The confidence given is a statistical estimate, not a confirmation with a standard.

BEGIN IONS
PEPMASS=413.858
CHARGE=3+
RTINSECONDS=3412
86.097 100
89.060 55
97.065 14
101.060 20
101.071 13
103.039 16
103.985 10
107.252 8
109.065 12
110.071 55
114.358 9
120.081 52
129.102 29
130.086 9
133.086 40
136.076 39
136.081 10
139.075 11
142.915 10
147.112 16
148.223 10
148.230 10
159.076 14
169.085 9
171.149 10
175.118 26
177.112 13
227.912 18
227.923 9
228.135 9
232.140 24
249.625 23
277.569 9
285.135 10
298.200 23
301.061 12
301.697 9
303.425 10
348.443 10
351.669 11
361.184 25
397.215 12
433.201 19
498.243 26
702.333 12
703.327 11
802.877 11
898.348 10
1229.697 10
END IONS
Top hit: M(ox)NLYGFHEGR (prob. 99%)
PTMs: oxidation on M1
Calculated monoisotopic mass: 1238.5502 Da
Share of listed intensity explained: 46%
Bond coverage: 6 of 9
Neutral mass: 1238.552 Da
Matched peaks: 86.097 = Imm-L/I | 110.071 = Imm-H | 120.081 = Imm-F | 136.076 = Imm-Y | 175.118 = y1 | 228.135 = int(NL) | 232.140 = y2 | 249.625 = y4^2+ | 285.135 = int(FH) | 351.669 = y6^2+ | 361.184 = y3 | 433.201 = y7^2+ | 498.243 = y4 | 702.333 = y6

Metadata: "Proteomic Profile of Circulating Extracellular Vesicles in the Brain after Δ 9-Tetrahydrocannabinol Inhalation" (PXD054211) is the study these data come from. Sample source (organism): Rattus norvegicus. CSF EVs isolated by size-exclusion columns, lysed in RIPA, chloroform/methanol precipitated, reduced, alkylated, trypsin digested, C18 desalted; nanoLC-MS/MS on Q Exactive HF-X with HCD, label-free quantitation, triplicate injections. The sample: strain: Wistar; material: cerebrospinal fluid extracellular vesicles; extract: size-exclusion EV isolation, RIPA lysis, tryptic digest. Protein digestion was performed with trypsin. MS instrument: Q Exactive HF-X.